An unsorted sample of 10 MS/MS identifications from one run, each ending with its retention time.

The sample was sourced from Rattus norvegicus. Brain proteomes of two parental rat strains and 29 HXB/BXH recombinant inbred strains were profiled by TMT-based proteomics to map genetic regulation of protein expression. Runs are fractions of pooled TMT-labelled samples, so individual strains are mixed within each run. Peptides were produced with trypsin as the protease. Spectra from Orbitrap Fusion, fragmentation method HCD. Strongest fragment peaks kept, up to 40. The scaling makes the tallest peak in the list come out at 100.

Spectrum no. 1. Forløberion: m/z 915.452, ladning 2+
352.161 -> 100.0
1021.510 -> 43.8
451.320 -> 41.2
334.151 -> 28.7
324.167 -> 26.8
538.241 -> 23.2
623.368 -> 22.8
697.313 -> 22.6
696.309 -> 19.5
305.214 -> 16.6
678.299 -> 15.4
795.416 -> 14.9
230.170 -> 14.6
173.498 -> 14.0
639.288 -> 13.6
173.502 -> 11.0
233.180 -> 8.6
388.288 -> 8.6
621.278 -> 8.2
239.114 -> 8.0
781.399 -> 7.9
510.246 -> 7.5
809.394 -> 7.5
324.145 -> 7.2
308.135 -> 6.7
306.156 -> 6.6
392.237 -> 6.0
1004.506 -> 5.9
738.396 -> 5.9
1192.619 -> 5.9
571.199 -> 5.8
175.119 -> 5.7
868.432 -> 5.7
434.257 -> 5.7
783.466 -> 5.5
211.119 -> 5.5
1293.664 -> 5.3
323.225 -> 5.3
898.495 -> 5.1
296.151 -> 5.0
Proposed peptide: [Acetyl]-ATHWTGLPEGDGDK[TMTpro]
Confidence: near certain
Not ruled out: none in contention
Annotated peaks: 352.16 = b3, 1021.51 = y7, 451.32 = y1, 334.15 = b3-H2O, 324.17 = a3, 538.24 = b4, 623.37 = y3, 696.31 = b6, 305.21 = tag ion, 678.30 = b6-H2O, 795.42 = y5, 639.29 = b5, 621.28 = b5-H2O, 239.11 = internal TH, 781.40 = a7, 510.25 = a4, 809.39 = b7, 324.15 = internal HW, 738.40 = y4, 571.20 = internal PEGDGD, 211.12 = internal TH-CO, 296.15 = internal HW-CO
Elution time: 48.9 minutes

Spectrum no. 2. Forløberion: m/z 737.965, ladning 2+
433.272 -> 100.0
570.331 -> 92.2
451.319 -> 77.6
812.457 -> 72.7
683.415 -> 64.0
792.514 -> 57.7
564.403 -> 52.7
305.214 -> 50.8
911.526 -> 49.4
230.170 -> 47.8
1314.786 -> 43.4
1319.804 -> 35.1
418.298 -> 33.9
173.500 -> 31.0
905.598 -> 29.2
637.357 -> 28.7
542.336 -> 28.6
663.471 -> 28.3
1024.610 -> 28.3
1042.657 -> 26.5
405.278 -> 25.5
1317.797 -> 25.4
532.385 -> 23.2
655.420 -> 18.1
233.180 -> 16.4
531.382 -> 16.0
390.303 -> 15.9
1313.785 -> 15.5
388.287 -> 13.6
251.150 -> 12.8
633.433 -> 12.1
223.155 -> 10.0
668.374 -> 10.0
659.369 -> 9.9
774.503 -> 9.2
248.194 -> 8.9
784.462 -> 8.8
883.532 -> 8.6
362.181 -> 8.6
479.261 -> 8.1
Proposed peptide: [TMTpro]-QHIEVLK[TMTpro]
Confidence: near certain
Not ruled out: none in contention
Annotated peaks: 433.27 = b1, 570.33 = b2, 451.32 = y1, 812.46 = b4, 683.42 = b3, 792.51 = y4, 564.40 = y2, 305.21 = tag ion, 911.53 = b5, 905.60 = y5, 542.34 = a2, 663.47 = y3, 1024.61 = b6, 1042.66 = y6, 405.28 = a1, 655.42 = a3, 251.15 = internal HI, 223.16 = internal HI-CO, 774.50 = y4-H2O, 784.46 = a4, 883.53 = a5, 479.26 = internal HIEV
Elution time: 37.3 minutes

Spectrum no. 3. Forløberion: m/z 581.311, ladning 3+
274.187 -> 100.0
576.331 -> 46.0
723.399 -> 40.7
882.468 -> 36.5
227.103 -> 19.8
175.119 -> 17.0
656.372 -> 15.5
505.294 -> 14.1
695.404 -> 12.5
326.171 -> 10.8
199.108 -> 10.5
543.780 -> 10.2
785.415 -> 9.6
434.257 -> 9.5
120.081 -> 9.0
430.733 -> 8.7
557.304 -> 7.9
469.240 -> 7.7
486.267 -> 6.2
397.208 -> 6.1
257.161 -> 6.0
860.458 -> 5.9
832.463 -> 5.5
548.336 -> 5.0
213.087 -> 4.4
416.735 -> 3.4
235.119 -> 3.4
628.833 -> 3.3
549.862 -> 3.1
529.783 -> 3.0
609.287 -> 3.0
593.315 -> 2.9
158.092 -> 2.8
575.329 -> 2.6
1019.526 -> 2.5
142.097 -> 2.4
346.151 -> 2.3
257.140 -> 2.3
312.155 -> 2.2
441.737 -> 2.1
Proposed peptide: [TMTpro]-EAAFHPEVAPDVR
Confidence: near certain
Not ruled out: none in contention
Annotated peaks: 274.19 = y2, 576.33 = b3, 723.40 = b4, 882.47 = y8, 227.10 = internal PE, 175.12 = y1, 656.37 = y6, 505.29 = b2, 695.40 = a4, 326.17 = internal PEV, 199.11 = internal PE-CO, 543.78 = b7²⁺, 785.42 = y7, 434.26 = b1, 120.08 = imm F, 430.73 = b5²⁺, 557.30 = y5, 469.24 = y4-NH3, 486.27 = y4, 397.21 = internal PEVA, 257.16 = y2-NH3, 860.46 = b5, 832.46 = a5, 548.34 = a3, 213.09 = internal PD, 235.12 = internal HP, 628.83 = b9²⁺, 609.29 = internal PEVAPD, 593.32 = b8²⁺, 158.09 = y1-NH3, 1019.53 = y9, 312.16 = internal PDV, 441.74 = y8²⁺
Elution time: 39.6 minutes

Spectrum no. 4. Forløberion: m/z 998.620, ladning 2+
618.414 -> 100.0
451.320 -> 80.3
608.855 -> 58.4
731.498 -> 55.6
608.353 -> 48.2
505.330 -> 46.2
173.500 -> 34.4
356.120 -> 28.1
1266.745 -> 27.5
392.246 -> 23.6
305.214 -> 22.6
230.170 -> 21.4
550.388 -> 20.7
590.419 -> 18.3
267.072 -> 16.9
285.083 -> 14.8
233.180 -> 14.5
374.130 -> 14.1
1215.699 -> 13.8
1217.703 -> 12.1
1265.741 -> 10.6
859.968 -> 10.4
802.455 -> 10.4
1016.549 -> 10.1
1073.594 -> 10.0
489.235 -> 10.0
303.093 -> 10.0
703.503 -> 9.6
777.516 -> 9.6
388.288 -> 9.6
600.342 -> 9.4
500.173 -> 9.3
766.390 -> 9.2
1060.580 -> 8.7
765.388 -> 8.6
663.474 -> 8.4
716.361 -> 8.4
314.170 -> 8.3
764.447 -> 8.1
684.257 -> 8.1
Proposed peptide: [TMTpro]-SLLIPYLDNLVK[TMTpro]
Confidence: near certain
Not ruled out: none in contention
Annotated peaks: 618.41 = b3, 451.32 = y1, 731.50 = b4, 505.33 = b2, 392.25 = b1, 305.21 = tag ion, 550.39 = y2, 590.42 = a3, 1265.74 = y8, 489.24 = internal PYLD, 703.50 = a4, 777.52 = y4, 663.47 = y3, 716.36 = internal PYLDNL
Elution time: 99.0 minutes

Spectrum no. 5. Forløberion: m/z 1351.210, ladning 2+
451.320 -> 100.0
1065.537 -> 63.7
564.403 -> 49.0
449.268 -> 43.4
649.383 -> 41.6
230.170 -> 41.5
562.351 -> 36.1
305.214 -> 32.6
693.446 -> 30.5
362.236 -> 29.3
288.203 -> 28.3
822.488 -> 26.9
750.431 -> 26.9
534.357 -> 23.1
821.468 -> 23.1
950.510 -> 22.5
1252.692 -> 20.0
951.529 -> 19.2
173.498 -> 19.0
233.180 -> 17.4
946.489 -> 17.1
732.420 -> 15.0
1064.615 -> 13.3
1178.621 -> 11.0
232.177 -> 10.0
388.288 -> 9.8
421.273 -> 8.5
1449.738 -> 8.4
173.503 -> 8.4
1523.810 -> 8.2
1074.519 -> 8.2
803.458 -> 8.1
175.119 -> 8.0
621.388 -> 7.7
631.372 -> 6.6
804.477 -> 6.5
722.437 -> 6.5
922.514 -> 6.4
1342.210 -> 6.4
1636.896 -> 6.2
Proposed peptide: [TMTpro]-GSLSTAEDLGDVSTLEEELK[TMTpro]
Confidence: near certain
Not ruled out: none in contention
Annotated peaks: 451.32 = y1, 1065.54 = b8, 564.40 = y2, 449.27 = b2, 649.38 = b4, 562.35 = b3, 305.21 = tag ion, 693.45 = y3, 362.24 = b1, 822.49 = y4, 750.43 = b5, 534.36 = a3, 821.47 = b6, 950.51 = b7, 1252.69 = y8, 951.53 = y5, 732.42 = b5-H2O, 1064.62 = y6, 1178.62 = b9, 421.27 = a2, 1449.74 = b12, 1523.81 = y11, 803.46 = b6-H2O, 621.39 = a4, 631.37 = b4-H2O, 804.48 = y4-H2O, 722.44 = a5, 922.51 = a7, 1342.21 = precursor-H2O²⁺, 1636.90 = y12
Elution time: 92.9 minutes

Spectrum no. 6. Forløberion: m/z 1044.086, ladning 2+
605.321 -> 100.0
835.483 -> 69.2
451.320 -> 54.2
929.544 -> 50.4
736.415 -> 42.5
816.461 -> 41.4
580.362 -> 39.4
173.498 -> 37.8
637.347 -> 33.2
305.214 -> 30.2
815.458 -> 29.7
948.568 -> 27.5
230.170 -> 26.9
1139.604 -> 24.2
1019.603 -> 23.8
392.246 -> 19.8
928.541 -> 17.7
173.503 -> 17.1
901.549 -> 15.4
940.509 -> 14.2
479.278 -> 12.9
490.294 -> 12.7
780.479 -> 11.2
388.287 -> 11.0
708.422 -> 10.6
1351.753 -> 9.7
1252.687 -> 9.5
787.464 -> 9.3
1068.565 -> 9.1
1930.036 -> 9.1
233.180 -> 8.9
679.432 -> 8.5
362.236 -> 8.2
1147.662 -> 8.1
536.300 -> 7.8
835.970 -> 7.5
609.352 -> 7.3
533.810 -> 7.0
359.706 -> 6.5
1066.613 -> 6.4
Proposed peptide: [TMTpro]-SSGTVVLAQC[Carbamidomethyl]TVEK[TMTpro]
Confidence: near certain
Not ruled out: none in contention
Annotated peaks: 835.48 = b6, 451.32 = y1, 736.42 = b5, 580.36 = y2, 637.35 = b4, 305.21 = tag ion, 948.57 = b7, 1139.60 = y7, 1019.60 = b8, 392.25 = b1, 940.51 = y5, 479.28 = b2, 780.48 = y4, 708.42 = a5, 1351.75 = y9, 1252.69 = y8, 1068.57 = y6, 679.43 = y3, 1147.66 = b9, 536.30 = b3, 609.35 = a4
Elution time: 52.4 minutes

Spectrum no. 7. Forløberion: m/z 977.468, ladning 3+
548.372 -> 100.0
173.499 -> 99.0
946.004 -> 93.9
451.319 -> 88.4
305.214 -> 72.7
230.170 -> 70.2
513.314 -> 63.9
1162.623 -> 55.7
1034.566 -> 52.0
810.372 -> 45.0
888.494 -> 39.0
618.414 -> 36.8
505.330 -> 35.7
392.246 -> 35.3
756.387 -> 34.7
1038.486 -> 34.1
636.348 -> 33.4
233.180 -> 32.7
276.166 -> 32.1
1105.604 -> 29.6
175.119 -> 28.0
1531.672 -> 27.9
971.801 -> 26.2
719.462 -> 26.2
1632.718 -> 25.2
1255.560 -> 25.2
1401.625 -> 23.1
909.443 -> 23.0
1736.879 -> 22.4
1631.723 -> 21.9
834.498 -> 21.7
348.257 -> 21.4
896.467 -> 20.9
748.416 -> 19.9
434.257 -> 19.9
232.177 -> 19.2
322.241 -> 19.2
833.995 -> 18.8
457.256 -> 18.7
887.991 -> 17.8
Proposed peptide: [TMTpro]-SLLTEADAGHTEFTDEVYQNETR
Confidence: near certain
Not ruled out: none in contention
Annotated peaks: 305.21 = tag ion, 1162.62 = b9, 1034.57 = b7, 810.37 = y6, 618.41 = b3, 505.33 = b2, 392.25 = b1, 756.39 = b12-H2O²⁺, 1038.49 = y8, 276.17 = y2, 1105.60 = b8, 175.12 = y1, 971.80 = precursor-NH3³⁺, 719.46 = b4, 1632.72 = y13 M+1, 1401.63 = y11, 909.44 = y7, 1631.72 = y13
Elution time: 73.5 minutes

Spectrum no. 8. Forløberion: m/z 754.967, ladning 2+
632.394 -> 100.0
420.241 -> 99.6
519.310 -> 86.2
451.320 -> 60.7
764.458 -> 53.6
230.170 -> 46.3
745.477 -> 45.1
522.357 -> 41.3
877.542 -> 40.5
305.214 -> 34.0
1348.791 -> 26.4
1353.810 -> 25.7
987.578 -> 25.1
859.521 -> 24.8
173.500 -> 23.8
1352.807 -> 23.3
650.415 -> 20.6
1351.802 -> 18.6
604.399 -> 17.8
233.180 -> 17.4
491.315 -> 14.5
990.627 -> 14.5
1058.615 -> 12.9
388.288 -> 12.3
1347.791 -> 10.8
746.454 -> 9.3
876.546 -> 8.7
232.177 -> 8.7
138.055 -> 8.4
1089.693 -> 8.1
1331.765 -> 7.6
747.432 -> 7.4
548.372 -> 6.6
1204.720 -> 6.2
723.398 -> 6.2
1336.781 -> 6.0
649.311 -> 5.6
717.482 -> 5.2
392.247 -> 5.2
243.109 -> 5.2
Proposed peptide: [TMTpro]-DVIINQAK[TMTpro]
Confidence: near certain
Not ruled out: none in contention
Annotated peaks: 632.39 = b3, 420.24 = b1, 519.31 = b2, 451.32 = y1, 764.46 = y4, 745.48 = b4, 522.36 = y2, 877.54 = y5, 305.21 = tag ion, 987.58 = b6, 859.52 = b5, 650.42 = y3, 604.40 = a3, 491.32 = a2, 990.63 = y6, 1058.62 = b7, 746.45 = precursor-NH3²⁺, 1089.69 = y7, 747.43 = y4-NH3, 717.48 = a4, 392.25 = a1, 243.11 = internal NQ
Elution time: 43.8 minutes

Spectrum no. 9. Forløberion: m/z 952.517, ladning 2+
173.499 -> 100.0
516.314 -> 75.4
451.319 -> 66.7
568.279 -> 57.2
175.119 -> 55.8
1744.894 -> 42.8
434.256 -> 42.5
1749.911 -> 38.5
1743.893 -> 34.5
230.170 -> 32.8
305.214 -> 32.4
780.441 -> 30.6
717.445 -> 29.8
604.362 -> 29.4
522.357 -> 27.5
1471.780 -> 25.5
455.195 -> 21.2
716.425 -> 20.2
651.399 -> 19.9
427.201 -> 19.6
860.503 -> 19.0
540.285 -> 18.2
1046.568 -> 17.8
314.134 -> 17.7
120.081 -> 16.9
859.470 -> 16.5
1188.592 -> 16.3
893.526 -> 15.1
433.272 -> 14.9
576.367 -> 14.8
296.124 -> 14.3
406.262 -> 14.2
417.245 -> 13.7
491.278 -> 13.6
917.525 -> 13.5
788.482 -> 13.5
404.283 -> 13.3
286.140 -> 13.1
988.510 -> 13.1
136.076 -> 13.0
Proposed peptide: [TMTpro]-EGLLAEEINDVLER
Confidence: near certain
Not ruled out: none in contention
Annotated peaks: 516.31 = y4, 175.12 = y1, 434.26 = b1, 305.21 = tag ion, 717.45 = b4, 604.36 = b3, 1046.57 = b7, 576.37 = a3, 406.26 = a1, 417.25 = y3, 491.28 = b2, 917.53 = b6, 788.48 = b5
Elution time: 96.5 minutes

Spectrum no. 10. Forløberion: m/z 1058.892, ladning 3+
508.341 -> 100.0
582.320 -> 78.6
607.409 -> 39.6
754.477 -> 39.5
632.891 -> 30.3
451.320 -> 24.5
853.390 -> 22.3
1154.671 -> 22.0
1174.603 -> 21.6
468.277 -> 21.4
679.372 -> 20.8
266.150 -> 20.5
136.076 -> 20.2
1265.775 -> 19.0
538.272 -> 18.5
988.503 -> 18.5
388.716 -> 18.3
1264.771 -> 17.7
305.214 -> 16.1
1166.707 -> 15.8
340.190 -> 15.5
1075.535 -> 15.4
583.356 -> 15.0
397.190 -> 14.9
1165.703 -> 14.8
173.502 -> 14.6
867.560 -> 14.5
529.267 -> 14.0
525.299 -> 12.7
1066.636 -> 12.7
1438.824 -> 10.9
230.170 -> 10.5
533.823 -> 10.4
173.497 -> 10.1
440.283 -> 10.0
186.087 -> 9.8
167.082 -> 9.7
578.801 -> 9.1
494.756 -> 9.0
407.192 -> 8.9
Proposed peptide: [TMTpro]-YGGPPPDSVYSGQQPSVGTEIFVGK[TMTpro]
Confidence: near certain
Not ruled out: none in contention
Annotated peaks: 508.34 = y2, 582.32 = b3, 607.41 = y3, 754.48 = y4, 451.32 = y1, 1154.67 = y8, 1174.60 = b9, 468.28 = b1, 679.37 = b4, 136.08 = imm Y, 988.50 = b7, 305.21 = tag ion, 1075.54 = b8, 867.56 = y5, 525.30 = b2, 440.28 = a1, 186.09 = internal GQ, 407.19 = internal PPPD
Elution time: 87.7 minutes